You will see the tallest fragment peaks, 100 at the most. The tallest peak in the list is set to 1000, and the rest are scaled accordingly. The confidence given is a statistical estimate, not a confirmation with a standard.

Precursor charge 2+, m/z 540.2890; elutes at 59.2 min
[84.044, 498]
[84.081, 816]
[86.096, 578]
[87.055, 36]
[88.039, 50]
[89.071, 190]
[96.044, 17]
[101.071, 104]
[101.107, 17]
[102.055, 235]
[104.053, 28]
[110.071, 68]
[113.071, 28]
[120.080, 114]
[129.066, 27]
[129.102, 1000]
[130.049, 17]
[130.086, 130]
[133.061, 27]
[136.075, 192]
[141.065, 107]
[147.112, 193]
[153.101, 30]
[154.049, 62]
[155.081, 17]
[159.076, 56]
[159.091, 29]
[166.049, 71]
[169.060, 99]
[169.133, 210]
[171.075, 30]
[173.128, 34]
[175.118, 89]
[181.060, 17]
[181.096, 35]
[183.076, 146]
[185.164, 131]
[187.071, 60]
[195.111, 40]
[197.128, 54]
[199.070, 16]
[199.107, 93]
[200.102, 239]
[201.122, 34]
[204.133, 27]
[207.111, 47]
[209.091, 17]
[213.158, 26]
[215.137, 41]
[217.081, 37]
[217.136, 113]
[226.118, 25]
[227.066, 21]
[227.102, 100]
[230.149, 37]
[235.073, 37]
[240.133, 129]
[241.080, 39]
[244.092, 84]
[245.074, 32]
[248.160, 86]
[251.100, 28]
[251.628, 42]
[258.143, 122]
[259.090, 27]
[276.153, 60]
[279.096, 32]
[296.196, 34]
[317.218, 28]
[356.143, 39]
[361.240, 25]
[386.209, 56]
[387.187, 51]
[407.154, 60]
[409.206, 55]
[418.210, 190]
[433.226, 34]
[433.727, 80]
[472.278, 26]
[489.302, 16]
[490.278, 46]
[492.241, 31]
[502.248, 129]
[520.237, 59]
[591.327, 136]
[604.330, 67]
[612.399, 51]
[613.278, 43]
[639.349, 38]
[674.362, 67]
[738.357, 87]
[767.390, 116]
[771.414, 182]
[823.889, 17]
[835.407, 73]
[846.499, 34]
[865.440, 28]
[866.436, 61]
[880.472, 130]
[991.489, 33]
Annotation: y1 147.112, y2 248.160, y3 361.240, y4 489.302, y5 604.330, y6 767.390, y7 880.472, b2 200.102, y1-18 129.102, y1-17 130.086, y2-18 230.149, y4-17 472.278, b2-17 183.076, int(YDQ) 407.154, int(QLYD) 520.237, immonium Q-17 84.044, immonium K-17 84.081, immonium L/I 86.096, immonium D 88.039, immonium Q 101.071, immonium K 101.107, immonium Y 136.075
Assignment: AQLYDQITK (very high)
Chemical formula: C48H78N12O16
Monoisotopic mass: 1078.5659 Da
Precursor mass error: -2.2 ppm
Intensity explained: 49%
Observed mass: 1078.563 Da

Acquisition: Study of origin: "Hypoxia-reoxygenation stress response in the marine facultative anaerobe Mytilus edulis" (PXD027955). Sample species: Mytilus edulis. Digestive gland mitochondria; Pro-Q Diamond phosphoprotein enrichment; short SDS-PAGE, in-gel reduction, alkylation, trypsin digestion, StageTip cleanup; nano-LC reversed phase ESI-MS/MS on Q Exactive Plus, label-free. Conditions of this sample: material: digestive gland mitochondria; extract: phosphoprotein enrichment; treatment: hypoxia-reoxygenation (10 min anoxia, 15 min reoxygenation). Protein digestion was performed with trypsin.